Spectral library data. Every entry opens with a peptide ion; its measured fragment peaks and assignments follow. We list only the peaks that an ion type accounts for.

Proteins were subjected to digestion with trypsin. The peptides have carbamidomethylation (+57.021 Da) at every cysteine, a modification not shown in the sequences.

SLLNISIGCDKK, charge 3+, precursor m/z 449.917
130.091	114 <y(1)-NH3>
147.118	114 <y(1)>
173.133	1000 <a(2)>
183.118	142 <b(2)-H2O>
201.130	436 <b(2)>
228.132	368 <int. LN>
275.213	227 <y(2)>
296.203	136 <b(3)-H2O>
333.090	143 <int. GCD>
341.221	74 <int. LLN>
390.228	120 <y(3)>
411.233	74 <b(4)-NH3>
428.245	103 <b(4)>
550.260	136 <y(4)>
565.308	68 <y(10)-H2O 2+>
607.297	393 <y(5)>
720.360	211 <y(6)>
789.395	68 <y(7)-H2O>
807.406	229 <y(7)>
902.472	52 <y(8)-H2O>
920.479	226 <y(8)>
1034.526	97 <y(9)>
Probability correct: 0.99

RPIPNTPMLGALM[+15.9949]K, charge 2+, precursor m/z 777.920
237.140	270 <b(2)-NH3>
242.145	323 <int. LGA>
254.158	323 <b(2)>
367.241	491 <b(3)>
407.227	163 <y(3)>
539.270	230 <b(10) 2+>
578.355	367 <b(5)>
661.379	164 <b(6)-H2O>
662.370	270 <b(6)-NH3>
679.396	377 <b(6)>
907.468	676 <b(8)>
1020.536	216 <b(9)>
1049.570	270 <a(10)>
1077.560	323 <b(10)>
1148.601	1000 <b(11)>
Probability correct: 0.99